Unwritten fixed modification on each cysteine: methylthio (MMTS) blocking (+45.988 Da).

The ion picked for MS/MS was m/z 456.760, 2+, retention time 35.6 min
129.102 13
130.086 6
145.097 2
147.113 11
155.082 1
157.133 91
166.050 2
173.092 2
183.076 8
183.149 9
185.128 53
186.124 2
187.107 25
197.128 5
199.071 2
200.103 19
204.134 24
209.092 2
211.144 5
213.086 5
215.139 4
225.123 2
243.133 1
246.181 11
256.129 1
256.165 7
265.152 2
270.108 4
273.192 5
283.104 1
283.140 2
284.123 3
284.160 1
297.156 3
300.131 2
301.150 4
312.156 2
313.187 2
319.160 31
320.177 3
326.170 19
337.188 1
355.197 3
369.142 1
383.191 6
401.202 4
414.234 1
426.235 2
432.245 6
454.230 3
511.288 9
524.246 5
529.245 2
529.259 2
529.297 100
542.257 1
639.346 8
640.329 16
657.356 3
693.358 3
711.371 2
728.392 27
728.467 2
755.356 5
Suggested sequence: ALAQPIDGK - 99%
Formula: C40H69N11O13; Theoretical neutral mass: 911.5076 Da; Bonds covered: 7 of 8; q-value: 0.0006; Protein match: ATP synthase subunit alpha, chloroplastic (atpA, P06283); Position in protein: 111-119; Taxon: Marchantia polymorpha; Termini: one end was not made by the enzyme; Order not fixed by the main ion series: A1-L2
Explained peaks:
ion	m/z
y1	147.113
y2	204.134
y3	319.160
y4	432.245
y5	529.297
y5++	265.152
y6	657.356
y7	728.392
b2	185.128
b3	256.165
y1-H2O	129.102
y1-NH3	130.086
y2-H2O	186.124
y2-NH3	187.107
y3-H2O	301.150
y4-H2O	414.234
y5-H2O	511.288
y6-H2O	639.346
y6-NH3	640.329
y6-H2O++	320.177
y7-NH3	711.371
a2	157.133
int(PI-CO)	183.149
int(AQ)	200.103
int(PI)	211.144
int(AQP)	297.156
int(LAQ)	313.187
int(PID)	326.170
int(PIDG)	383.191
int(QPID)	454.230

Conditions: In terms of species, the sample is from Marchantia polymorpha. Digestion enzyme: trypsin. Mass spectrometer: Orbitrap Exploris 480. Fragmentation method: HCD.